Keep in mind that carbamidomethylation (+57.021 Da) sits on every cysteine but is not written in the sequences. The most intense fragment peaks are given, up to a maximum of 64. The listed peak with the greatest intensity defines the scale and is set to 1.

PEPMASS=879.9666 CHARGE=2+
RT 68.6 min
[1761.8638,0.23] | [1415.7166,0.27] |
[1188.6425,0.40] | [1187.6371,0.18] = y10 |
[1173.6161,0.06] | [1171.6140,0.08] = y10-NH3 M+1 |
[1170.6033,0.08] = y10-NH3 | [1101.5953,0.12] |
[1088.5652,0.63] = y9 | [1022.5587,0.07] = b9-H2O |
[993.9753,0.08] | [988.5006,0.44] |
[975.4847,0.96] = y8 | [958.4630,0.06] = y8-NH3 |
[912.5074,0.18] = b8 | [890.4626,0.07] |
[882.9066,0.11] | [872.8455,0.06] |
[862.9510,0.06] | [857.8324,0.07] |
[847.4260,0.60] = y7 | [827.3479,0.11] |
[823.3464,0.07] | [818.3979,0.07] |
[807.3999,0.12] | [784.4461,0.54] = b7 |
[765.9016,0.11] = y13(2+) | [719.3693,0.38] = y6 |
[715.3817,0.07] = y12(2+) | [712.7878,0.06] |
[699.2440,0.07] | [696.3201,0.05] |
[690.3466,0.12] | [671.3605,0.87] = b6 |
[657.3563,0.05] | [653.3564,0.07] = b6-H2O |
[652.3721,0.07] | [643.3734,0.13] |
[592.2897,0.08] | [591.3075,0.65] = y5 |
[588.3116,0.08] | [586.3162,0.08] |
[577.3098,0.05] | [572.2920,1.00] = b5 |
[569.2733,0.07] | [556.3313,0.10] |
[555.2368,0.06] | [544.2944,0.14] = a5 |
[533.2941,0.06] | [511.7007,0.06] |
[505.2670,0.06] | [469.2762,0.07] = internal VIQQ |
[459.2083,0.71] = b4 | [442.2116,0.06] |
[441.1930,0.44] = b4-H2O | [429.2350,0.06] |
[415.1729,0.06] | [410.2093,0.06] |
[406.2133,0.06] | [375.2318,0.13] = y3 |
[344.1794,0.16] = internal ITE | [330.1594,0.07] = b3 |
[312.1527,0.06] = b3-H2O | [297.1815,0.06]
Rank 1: DITEIVIQQQSESLR
Confidence in the match: 99%
Competing matches: none
Precursor error: +1.5 ppm | Explained intensity: 68% | Cleavages seen: 10 of 14 | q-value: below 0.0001 | Source protein: Polyphosphate kinase (ppk, A0A1M5IBI1) | Protein positions: 81-95 | Observed mass: 1757.919 Da

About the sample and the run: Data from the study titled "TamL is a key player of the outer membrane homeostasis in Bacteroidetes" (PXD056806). The sample was obtained from Flavobacterium johnsoniae. For digestion, trypsin was used. Instrument: timsTOF Pro.